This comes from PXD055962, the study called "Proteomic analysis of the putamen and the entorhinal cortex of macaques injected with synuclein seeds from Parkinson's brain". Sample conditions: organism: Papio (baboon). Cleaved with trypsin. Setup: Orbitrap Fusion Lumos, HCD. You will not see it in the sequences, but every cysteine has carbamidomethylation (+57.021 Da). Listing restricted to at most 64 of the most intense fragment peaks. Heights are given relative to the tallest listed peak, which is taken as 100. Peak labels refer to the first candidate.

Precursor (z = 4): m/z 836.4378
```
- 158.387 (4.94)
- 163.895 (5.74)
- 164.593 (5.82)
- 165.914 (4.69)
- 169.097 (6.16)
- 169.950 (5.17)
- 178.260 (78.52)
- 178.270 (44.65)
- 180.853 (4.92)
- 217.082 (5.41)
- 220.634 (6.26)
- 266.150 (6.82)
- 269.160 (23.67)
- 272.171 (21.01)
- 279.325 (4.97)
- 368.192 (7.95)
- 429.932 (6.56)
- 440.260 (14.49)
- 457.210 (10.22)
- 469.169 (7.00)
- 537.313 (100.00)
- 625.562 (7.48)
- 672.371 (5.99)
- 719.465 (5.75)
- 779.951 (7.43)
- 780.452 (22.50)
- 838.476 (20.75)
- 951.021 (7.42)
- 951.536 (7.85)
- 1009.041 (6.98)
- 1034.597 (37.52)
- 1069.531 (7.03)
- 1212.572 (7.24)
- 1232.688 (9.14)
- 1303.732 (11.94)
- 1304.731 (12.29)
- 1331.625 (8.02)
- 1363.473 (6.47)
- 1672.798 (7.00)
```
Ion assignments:
m/z 272.171: y2 +PR
m/z 440.260: y4 +PA
m/z 220.634: y4 2+
m/z 537.313: y5 +P
m/z 269.160: y5 2+
m/z 1069.531: y10
m/z 1331.625: y12 +DF
m/z 1672.798: y15 +PLM
m/z 838.476: b10
m/z 1034.597: b12 +PV
m/z 1232.688: b14 +PT
m/z 1303.732: b15 +A
m/z 169.097: PA internal
m/z 266.150: PPA internal
m/z 368.192: PAAAG internal
m/z 457.210: PLMD internal
m/z 1304.731: b15 13C
Possible sequences: {"KPAAAGLSAAPVPTAPAAGAPLMDFGNDFVPPAPR": "strong"}
Formula: C152H236N40O43S
Monoisotopic mass: 3341.7231 Da
Error: -0.3 ppm
Matched intensity: 54%
Bonds covered: 10 of 34
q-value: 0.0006